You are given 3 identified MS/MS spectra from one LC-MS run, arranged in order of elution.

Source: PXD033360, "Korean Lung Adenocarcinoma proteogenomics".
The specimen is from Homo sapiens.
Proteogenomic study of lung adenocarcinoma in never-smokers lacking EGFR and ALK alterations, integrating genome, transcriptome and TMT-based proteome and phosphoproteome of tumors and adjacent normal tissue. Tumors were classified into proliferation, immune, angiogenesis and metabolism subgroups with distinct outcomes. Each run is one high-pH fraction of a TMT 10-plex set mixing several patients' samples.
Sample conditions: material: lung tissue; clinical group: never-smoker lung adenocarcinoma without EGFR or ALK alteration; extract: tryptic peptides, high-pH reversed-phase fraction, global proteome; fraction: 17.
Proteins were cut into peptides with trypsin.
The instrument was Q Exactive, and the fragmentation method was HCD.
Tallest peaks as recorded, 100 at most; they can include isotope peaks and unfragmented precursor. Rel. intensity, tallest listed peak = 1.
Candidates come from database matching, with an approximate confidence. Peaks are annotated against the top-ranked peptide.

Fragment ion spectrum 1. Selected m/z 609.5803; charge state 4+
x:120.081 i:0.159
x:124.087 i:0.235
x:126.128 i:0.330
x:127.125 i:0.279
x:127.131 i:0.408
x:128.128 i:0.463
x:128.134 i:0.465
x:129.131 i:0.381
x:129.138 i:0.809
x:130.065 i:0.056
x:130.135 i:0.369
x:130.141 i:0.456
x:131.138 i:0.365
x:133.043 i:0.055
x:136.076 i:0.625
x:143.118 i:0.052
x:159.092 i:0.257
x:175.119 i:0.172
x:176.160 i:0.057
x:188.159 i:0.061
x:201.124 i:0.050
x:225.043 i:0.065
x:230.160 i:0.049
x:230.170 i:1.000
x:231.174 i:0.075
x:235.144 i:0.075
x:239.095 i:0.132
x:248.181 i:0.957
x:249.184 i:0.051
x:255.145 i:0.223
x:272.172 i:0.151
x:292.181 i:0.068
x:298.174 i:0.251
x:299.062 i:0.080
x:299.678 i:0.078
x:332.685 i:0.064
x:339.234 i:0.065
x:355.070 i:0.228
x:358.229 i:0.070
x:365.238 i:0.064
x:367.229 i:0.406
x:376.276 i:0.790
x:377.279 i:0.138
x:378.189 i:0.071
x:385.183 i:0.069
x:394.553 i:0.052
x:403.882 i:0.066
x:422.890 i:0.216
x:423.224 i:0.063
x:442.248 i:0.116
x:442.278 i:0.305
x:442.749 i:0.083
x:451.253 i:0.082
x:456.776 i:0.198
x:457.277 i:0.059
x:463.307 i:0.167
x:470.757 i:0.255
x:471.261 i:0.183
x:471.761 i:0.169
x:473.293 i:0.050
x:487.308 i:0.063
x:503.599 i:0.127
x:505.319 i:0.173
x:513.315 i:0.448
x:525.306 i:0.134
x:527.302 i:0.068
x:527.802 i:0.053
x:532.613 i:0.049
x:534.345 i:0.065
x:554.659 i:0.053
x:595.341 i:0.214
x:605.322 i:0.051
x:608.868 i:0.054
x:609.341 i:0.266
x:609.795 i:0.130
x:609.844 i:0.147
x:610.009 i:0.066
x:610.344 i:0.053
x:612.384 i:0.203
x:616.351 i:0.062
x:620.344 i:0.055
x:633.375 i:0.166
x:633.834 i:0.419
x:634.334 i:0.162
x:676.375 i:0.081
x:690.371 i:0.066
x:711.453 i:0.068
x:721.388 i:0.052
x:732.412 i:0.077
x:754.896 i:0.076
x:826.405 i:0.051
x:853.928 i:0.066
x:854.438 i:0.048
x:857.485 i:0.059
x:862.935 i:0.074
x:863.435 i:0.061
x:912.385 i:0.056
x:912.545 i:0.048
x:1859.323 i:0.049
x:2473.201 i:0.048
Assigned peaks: 126.128: reporter, 127.125: reporter, 127.131: reporter, 128.128: reporter, 128.134: reporter, 129.131: reporter, 129.138: reporter, 130.135: reporter, 130.141: reporter, 131.138: reporter, 133.043: imm C(cam), 175.119: y1, 230.170: tag ion, 231.174: tag ion iso1, 255.145: y2-NH3, 272.172: y2, 403.882: b8+++, 422.890: b9+++, 423.224: b9+++ iso1, 442.278: y4, 456.776: b6++, 457.277: b6++ iso1, 503.599: b11+++, 513.315: y5, 525.306: b7++, 532.613: b12+++, 605.322: b8++, 612.384: y6, 633.834: b9++, 634.334: b9++ iso1, 690.371: b10++, 711.453: y7, 754.896: b11++, 853.928: b13-H2O++, 862.935: b13++, 863.435: b13++ iso1, 912.545: b6
Rank 1: [TMT6plex]-ILRGQDHC[Carbamidomethyl]GIESEVVAGIPR
ID confidence: 0.99
Source protein: Cathepsin B (CTSB, P07858)
Position in protein: 312-331
Neutral mass: 2434.292 Da

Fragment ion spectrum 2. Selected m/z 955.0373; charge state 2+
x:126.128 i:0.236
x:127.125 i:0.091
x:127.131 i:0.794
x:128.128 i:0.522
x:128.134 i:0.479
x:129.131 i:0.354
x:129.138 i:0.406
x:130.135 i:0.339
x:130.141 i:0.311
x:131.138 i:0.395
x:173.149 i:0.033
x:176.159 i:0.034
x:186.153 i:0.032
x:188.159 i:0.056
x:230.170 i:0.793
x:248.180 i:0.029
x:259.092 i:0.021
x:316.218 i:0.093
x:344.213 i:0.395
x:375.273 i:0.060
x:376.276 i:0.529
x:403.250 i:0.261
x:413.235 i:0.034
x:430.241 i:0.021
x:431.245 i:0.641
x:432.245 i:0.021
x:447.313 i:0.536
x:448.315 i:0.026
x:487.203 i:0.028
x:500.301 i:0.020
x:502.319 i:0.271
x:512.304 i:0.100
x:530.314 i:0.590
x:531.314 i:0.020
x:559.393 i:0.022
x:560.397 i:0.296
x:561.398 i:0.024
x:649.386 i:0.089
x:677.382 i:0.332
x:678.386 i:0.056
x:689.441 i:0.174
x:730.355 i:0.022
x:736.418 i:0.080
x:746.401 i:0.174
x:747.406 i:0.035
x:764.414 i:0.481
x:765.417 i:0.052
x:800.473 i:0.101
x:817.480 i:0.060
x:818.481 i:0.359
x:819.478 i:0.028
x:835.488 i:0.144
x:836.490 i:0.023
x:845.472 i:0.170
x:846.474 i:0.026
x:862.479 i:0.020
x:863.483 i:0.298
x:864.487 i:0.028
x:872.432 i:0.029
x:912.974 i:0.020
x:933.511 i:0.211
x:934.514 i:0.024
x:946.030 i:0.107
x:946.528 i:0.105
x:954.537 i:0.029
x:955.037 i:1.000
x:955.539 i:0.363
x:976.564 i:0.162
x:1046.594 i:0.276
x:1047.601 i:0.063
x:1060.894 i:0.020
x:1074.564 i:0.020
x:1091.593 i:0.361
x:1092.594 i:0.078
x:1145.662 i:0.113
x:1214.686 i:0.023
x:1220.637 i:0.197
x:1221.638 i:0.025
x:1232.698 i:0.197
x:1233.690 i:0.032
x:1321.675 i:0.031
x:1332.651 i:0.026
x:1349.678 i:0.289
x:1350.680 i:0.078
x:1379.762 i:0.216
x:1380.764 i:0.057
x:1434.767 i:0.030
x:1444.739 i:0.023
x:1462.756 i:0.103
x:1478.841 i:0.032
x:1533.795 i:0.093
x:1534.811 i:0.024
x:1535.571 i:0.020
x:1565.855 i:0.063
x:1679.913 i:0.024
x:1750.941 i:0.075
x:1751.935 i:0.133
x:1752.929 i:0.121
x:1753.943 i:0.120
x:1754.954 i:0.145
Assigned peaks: 126.128: reporter, 127.125: reporter, 127.131: reporter, 128.128: reporter, 128.134: reporter, 129.131: reporter, 129.138: reporter, 130.135: reporter, 130.141: reporter, 131.138: reporter, 230.170: tag ion, 259.092: internal EE, 316.218: a1, 344.213: b1, 376.276: y1, 403.250: a2, 413.235: b2-H2O, 431.245: b2, 432.245: b2 iso1, 447.313: y2, 448.315: y2 iso1, 487.203: internal LDEE, 502.319: a3, 512.304: b3-H2O, 530.314: b3, 531.314: b3 iso1, 560.397: y3, 561.398: y3 iso1, 649.386: a4, 677.382: b4, 678.386: b4 iso1, 689.441: y4, 736.418: a5, 746.401: b5-H2O, 747.406: b5-H2O iso1, 764.414: b5, 765.417: b5 iso1, 800.473: y5-H2O, 818.481: y5, 819.478: y5 iso1, 835.488: a6, 836.490: a6 iso1, 845.472: b6-H2O, 846.474: b6-H2O iso1, 863.483: b6, 864.487: b6 iso1, 933.511: y6, 934.514: y6 iso1, 946.030: parent-H2O++, 946.528: parent-H2O++ iso1, 955.037: parent++, 955.539: parent++ iso1, 976.564: b7, 1046.594: y7, 1047.601: y7 iso1, 1074.564: b8-NH3, 1091.593: b8, 1092.594: b8 iso1, 1145.662: y8, 1214.686: y9-H2O, 1220.637: b9, 1221.638: b9 iso1, 1232.698: y9, 1233.690: y9 iso1, 1321.675: a10, 1332.651: b10-NH3, 1349.678: b10, 1350.680: b10 iso1, 1379.762: y10, 1380.764: y10 iso1, 1434.767: a11, 1444.739: b11-H2O, 1462.756: b11, 1478.841: y11, 1533.795: b12, 1534.811: b12 iso1, 1565.855: y12
Rank 1: [TMT6plex]-NSVFSVLDEEIAK[TMT6plex]
ID confidence: 0.99
Source protein: Microtubule-actin cross-linking factor 1, isoforms 1/2/3/4/5 (MACF1, Q9UPN3)
Position in protein: 1211-1223
Neutral mass: 1908.060 Da

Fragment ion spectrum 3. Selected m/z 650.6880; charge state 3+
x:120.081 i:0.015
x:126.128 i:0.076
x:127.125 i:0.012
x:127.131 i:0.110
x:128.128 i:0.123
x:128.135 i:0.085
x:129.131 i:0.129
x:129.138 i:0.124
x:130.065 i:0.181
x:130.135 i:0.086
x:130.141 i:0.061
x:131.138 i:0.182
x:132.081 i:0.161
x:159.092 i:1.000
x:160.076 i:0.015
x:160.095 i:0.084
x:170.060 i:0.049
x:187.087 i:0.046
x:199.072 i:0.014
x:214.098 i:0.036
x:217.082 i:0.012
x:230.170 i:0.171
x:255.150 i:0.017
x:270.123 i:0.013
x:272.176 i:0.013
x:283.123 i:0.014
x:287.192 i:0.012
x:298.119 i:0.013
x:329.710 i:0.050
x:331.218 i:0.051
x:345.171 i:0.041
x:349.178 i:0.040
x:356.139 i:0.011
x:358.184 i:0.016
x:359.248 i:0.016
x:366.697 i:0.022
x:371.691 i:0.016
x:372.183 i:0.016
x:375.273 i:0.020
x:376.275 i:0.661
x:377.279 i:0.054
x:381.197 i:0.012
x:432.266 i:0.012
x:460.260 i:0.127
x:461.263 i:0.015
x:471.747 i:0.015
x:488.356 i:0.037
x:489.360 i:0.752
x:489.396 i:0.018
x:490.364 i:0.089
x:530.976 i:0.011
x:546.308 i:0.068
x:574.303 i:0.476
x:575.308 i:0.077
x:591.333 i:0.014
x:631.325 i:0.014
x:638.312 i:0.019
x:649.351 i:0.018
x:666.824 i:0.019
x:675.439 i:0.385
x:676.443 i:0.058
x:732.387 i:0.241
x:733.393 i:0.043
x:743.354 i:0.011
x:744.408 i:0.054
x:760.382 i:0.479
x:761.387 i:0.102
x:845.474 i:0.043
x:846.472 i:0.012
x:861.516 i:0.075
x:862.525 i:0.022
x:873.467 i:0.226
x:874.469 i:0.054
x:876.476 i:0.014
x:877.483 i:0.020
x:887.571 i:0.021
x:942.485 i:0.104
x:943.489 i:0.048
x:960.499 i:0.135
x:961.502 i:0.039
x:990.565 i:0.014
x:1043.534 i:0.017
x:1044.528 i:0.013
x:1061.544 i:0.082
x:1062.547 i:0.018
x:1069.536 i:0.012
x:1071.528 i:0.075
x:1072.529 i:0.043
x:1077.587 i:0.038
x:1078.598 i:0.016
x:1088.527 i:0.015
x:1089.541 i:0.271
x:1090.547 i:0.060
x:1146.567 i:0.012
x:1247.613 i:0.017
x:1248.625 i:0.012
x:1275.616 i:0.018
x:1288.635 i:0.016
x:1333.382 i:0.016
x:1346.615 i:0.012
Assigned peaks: 126.128: reporter, 127.125: reporter, 127.131: reporter, 128.128: reporter, 128.135: reporter, 129.131: reporter, 129.138: reporter, 130.135: reporter, 130.141: reporter, 131.138: reporter, 159.092: imm W, 160.095: imm W iso1, 199.072: internal SE-H2O, 217.082: internal SE, 230.170: tag ion, 329.710: y3-NH3++, 331.218: b1, 359.248: y1-NH3, 376.275: y1, 377.279: y1 iso1, 432.266: a2, 460.260: b2, 461.263: b2 iso1, 489.360: y2, 490.364: y2 iso1, 546.308: a3, 574.303: b3, 575.308: b3 iso1, 675.439: y3, 676.443: y3 iso1, 732.387: a4, 733.393: a4 iso1, 743.354: b4-NH3, 760.382: b4, 761.387: b4 iso1, 845.474: a5, 846.472: a5 iso1, 861.516: y4, 862.525: y4 iso1, 873.467: b5, 874.469: b5 iso1, 942.485: b6-H2O, 943.489: b6-H2O iso1, 960.499: b6, 961.502: b6 iso1, 990.565: y5, 1061.544: a7, 1062.547: a7 iso1, 1071.528: b7-H2O, 1072.529: b7-H2O iso1, 1077.587: y6, 1078.598: y6 iso1, 1089.541: b7, 1090.547: b7 iso1, 1275.616: b8
Rank 1: [TMT6plex]-TENWLSEWWLK[TMT6plex]
ID confidence: 0.99
Source protein: Carnitine O-acetyltransferase (CRAT, P43155)
Position in protein: 94-104
Neutral mass: 1949.042 Da